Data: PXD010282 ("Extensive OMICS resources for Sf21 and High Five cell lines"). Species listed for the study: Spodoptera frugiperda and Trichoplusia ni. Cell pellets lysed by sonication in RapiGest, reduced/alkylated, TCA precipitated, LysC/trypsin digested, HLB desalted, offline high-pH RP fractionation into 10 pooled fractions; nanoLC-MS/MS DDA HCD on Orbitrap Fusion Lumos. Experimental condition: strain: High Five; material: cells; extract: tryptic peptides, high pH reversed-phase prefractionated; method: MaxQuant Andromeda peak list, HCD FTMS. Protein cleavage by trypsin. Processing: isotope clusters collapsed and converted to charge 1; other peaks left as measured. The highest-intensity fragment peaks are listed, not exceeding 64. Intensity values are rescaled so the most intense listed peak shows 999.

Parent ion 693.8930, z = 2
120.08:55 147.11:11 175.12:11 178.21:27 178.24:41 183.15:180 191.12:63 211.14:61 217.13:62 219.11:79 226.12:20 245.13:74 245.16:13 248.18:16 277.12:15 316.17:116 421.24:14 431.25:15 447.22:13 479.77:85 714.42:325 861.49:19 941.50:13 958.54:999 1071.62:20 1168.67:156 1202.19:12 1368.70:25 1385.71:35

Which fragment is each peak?
y1 +R: 175.12
y6: 714.42
y7 +F: 861.49
y7^2+: 431.25
y8 +P: 958.54
y8^2+: 479.77
y9 +I: 1071.62
y10 +P: 1168.67
b2 +AF: 219.11
b3 +P: 316.17
a2: 191.12
internal PI-CO: 183.15
internal PI: 211.14
internal FP-CO: 217.13
internal FP: 245.13
imm F: 120.08

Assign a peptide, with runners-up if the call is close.
AFPIPFPIETVR
Conf.: 99%